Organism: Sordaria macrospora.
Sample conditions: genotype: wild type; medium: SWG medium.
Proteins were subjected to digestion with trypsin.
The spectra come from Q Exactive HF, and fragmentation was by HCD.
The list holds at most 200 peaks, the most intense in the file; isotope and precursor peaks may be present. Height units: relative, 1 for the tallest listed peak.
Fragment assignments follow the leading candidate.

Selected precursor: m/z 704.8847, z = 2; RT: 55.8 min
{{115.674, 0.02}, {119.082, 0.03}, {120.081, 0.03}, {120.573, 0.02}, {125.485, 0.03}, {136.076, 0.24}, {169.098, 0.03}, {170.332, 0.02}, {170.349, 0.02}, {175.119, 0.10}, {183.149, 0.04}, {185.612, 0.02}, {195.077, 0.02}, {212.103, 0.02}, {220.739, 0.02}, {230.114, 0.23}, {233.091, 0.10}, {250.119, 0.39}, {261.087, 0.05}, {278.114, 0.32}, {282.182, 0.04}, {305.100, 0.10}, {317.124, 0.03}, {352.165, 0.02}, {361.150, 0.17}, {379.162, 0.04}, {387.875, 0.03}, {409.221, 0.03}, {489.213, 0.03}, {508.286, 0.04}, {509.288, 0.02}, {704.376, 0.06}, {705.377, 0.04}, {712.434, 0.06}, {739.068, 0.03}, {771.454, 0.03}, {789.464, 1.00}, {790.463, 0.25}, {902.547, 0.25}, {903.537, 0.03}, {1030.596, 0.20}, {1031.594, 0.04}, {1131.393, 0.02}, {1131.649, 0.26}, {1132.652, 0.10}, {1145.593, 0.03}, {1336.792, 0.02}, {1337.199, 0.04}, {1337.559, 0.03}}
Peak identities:
ion	m/z
immonium F	120.08
immonium Y	136.08
PA internal	169.10
y1	175.12
TQ-H2O internal	212.10
TQ internal	230.11
a2	250.12
b2-NH3	261.09
b2	278.11
LPA internal	282.18
b3-H2O	361.15
b3	379.16
y3	409.22
b4-H2O	489.21
y4	508.29
y4 isotope	509.29
y7-H2O	771.45
y7	789.46
y7 isotope	790.46
y8	902.55
y9	1030.60
y9 isotope	1031.59
y10	1131.65
y10 isotope	1132.65
Likeliest peptide: NYTQLPAIVSFR (99%)
Chemical formula: C65H101N17O18
Precursor mass error: +2.7 ppm
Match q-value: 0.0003
From protein: Methyltransferase type 11 domain-containing protein (SMACR_08982, A0A8S9A213)
Position in protein: 263-274
Organism: Sordaria macrospora
Measured neutral mass: 1407.755 Da